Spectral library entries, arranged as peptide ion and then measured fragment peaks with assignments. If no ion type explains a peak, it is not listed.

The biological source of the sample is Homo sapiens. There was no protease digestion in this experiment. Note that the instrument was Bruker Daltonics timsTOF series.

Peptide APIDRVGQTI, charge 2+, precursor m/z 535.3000
400.217  3% = y4-H2O
490.771  5% = y9-H2O²⁺
491.273  15% = y9-NH3²⁺
553.306  14% = b5
638.356  10% = internal-PIDRVG
709.392  15% = b7
788.420  91% = y7
809.452  9% = a8
837.451  38% = b8
884.484  8% = y8-NH3
901.503  100% = y8
910.506  6% = a9
920.479  17% = b9-H2O
938.497  14% = b9
998.555  62% = y9
Match confidence: 99%

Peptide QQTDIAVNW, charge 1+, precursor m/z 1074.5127
418.206  12% = y3
455.186  15% = b4-H2O
458.219  19% = internal-QTDI
473.196  34% = b4
558.280  19% = a5
568.266  19% = b5-H2O
569.259  73% = b5-NH3
586.278  61% = b5
629.311  22% = a6
639.300  36% = b6-H2O
640.288  96% = b6-NH3
657.315  100% = b6
728.384  37% = a7
738.381  22% = b7-H2O
739.353  92% = b7-NH3
756.374  42% = b7
870.420  27% = b8
1056.493  77% = prec-H2O
Match confidence: 99%

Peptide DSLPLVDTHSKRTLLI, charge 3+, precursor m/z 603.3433
425.236  2% = internal-PLVD
526.292  1% = internal-PLVDT
615.416  1% = y5
625.352  2% = b6
743.508  1% = y6
830.541  3% = y7
1183.672  2% = y10
1282.744  9% = y11
1395.824  7% = y12
1474.865  3% = y13-H2O
1492.876  100% = y13
1605.950  6% = y14
Match confidence: 99%